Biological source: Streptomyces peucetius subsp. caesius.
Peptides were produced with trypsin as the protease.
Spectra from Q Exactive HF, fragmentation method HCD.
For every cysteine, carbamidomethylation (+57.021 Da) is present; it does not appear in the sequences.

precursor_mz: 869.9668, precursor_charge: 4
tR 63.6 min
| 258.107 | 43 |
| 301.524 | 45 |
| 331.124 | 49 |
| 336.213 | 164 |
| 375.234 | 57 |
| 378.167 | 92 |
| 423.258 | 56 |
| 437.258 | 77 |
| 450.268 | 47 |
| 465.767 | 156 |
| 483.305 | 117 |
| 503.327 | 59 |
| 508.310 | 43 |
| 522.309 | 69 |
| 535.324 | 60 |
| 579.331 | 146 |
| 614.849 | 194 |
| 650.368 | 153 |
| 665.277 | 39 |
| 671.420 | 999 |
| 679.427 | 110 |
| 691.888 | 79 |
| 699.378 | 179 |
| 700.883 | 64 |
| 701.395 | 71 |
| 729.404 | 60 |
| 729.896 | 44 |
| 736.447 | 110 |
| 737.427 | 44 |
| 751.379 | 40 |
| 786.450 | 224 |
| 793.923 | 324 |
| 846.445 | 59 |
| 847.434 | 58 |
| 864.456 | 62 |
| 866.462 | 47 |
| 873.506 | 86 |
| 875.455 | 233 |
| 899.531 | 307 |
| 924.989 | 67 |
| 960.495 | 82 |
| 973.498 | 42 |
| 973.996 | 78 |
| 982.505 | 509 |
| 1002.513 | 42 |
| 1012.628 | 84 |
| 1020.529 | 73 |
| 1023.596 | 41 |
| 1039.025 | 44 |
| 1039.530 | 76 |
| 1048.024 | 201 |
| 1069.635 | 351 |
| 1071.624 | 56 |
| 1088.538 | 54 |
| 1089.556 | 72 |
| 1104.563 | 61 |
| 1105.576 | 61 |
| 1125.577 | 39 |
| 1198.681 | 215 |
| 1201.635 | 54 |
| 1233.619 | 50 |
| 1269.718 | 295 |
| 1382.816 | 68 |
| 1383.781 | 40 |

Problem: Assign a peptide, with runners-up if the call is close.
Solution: VRNLPVGHGLNAATGEYVDMIAEGIIDPAKVTR
Reliability: high, 99%
Competing matches: none

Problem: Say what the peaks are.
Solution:
internal-AEG	258.107
y6^2+	336.213
y3	375.234
internal-YVD	378.167
b8^2+	437.258
y8^2+	450.268
b9^2+	465.767
b4	483.305
y4	503.327
b10^2+	522.309
y10^2+	535.324
b11^2+	579.331
b12^2+	614.849
b13^2+	650.368
y6	671.420
b6	679.427
b14-H2O^2+	691.888
b15^2+	729.404
b7	736.447
y7	786.450
b16^2+	793.923
b8	873.506
b17^2+	875.455
y8	899.531
b18^2+	924.989
b19-H2O^2+	973.498
b19-NH3^2+	973.996
b19^2+	982.505
y19^2+	1039.025
y19^2+ 13C	1039.530
b20^2+	1048.024
y10	1069.635
y20^2+	1089.556
b21^2+	1104.563
y11	1198.681
y12	1269.718